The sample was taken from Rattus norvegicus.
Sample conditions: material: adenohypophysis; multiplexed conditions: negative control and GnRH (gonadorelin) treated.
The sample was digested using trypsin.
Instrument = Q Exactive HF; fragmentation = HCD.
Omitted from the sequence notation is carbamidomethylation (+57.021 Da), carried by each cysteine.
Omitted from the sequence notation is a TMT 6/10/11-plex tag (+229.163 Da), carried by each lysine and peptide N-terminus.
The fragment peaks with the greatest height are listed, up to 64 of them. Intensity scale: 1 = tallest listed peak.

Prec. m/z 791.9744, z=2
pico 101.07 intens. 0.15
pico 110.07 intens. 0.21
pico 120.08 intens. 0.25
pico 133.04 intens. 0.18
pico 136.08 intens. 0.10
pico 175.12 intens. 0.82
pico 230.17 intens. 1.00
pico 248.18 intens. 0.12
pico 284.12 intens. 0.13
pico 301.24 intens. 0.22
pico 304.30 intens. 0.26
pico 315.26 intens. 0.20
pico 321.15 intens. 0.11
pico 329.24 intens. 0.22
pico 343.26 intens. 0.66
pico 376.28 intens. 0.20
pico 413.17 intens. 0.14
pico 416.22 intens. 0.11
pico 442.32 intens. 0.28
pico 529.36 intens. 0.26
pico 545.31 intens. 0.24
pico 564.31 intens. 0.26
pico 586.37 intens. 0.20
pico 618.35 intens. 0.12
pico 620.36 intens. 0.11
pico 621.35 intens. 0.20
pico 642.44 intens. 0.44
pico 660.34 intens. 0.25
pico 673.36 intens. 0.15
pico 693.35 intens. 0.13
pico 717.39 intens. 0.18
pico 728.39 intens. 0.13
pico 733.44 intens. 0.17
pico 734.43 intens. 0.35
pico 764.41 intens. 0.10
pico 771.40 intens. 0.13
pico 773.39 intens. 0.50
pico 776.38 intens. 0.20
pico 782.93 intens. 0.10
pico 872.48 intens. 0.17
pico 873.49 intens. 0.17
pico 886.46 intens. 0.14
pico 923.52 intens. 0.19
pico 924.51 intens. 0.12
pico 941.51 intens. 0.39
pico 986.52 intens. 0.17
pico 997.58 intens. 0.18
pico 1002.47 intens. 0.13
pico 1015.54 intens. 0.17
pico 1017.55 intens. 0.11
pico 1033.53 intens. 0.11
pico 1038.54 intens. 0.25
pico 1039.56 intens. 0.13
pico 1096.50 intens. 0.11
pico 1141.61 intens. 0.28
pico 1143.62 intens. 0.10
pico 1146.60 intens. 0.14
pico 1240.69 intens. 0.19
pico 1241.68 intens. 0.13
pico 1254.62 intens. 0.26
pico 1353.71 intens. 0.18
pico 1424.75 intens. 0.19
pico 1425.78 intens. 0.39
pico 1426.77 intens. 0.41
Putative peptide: LVSLPEEIGQLR (confident, 99%)
Modifications: only the fixed ones
Molecular formula: C68[13C]4H124N17[15N]O21
Theoretical neutral mass: 1581.9293 Da
Precursor mass error: +3.1 ppm
Matched intensity: 35%
Cleavages seen: 6 of 11
Fragment annotation:
- imm Q, 101.07
- y1, 175.12
- intact tag, 230.17
- a1, 315.26
- b1, 343.26
- b2, 442.32
- b3, 529.36
- y5, 586.37
- b4, 642.44
- y8, 941.51
- b7, 997.58
- y10, 1141.61
- y11, 1240.69